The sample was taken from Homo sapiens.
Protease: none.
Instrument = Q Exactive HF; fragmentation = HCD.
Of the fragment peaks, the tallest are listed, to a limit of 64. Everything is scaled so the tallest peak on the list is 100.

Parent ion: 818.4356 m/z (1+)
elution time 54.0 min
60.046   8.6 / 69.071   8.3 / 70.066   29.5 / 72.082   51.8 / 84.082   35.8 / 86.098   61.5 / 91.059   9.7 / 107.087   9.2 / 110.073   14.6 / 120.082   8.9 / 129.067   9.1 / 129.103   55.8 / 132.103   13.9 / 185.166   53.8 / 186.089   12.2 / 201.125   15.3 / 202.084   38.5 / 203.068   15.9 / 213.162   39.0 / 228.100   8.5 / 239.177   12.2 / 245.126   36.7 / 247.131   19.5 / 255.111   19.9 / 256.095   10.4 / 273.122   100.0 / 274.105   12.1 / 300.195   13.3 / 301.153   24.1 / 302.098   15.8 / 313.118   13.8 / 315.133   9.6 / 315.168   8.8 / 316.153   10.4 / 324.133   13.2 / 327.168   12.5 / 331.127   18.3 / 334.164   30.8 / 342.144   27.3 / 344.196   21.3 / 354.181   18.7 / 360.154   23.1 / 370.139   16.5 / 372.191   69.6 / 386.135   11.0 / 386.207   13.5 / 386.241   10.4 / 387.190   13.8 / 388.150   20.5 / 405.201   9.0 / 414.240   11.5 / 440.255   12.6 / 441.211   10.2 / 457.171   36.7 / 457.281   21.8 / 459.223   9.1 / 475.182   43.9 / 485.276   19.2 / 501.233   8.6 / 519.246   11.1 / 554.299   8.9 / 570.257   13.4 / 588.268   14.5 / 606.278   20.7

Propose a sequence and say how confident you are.
VISGGASDL (prob. 0.99)

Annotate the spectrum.
y1 132.103; y2 247.131; y3 334.164; y4 405.201; y6 519.246; y7 606.278; b2 213.162; b3 300.195; b5 414.240; b6 485.276; y3-H2O 316.153; y4-H2O 387.190; y6-H2O 501.233; y7-H2O 588.268; b7-H2O 554.299; a2 185.166; a5 386.241; a6 457.281; int(GGA) 186.089; int(SGG) 202.084; int(ASD-H2O) 256.095; int(SGGA) 273.122; int(ASD) 274.105; int(ISGG) 315.168; int(GASD) 331.127; S immonium 60.046; V immonium 72.082; L/I immonium 86.098

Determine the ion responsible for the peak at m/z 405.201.
m/z 405.201 is labelled y4, which refers to the last 4 residues (ASDL), charge 1+.

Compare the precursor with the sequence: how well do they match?
Since the calculated m/z is 818.4254, the error works out to +12.4 ppm.